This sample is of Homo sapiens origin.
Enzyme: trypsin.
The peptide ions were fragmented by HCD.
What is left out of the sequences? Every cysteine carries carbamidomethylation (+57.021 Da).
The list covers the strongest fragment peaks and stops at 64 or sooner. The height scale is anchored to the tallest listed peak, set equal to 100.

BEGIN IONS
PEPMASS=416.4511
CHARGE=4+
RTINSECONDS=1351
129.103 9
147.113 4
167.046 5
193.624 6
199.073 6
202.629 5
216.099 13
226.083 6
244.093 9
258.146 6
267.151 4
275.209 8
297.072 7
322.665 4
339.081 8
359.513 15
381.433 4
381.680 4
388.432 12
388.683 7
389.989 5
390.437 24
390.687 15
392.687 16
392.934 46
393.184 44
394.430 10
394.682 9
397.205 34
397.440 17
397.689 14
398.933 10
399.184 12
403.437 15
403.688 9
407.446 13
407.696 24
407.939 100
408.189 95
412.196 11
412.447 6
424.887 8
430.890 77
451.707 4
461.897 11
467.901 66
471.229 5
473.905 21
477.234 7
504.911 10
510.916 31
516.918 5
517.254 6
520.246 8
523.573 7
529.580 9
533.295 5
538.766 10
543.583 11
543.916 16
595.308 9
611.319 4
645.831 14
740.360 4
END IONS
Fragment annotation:
147.113 y_1 +K
275.209 y_2 +K
202.629 y_3++ +E
533.295 y_4 +E
267.151 y_4++
538.766 y_8++
359.513 y_8+++
595.308 y_9++ +L
397.205 y_9+++
645.831 y_10++ +T
430.890 y_10+++
473.905 y_11+++ +E
516.918 y_12+++ +E
244.093 b_2 +NE
129.103 y_1-H2O
193.624 y_3-H2O++
258.146 y_4-H2O++
322.665 y_5-H2O++
451.707 y_7-H2O++
226.083 b_2-H2O
216.099 a_2
412.196 precursor-NH3++++
412.447 precursor-NH3++++ M+1
517.254 y_12+++ M+1
Ranking:
- NEETLREEEEEKK | 0.99
Mods: none | Chemical formula: C67H111N19O30 | Theoretical neutral mass: 1661.7744 Da | Mass error: +0.5 ppm | Matched intensity: 29% | Cleavages seen: 9 of 12 | Source protein: Small ribosomal subunit protein mS25 (MRPS25, P82663) | Observed mass: 1661.775 Da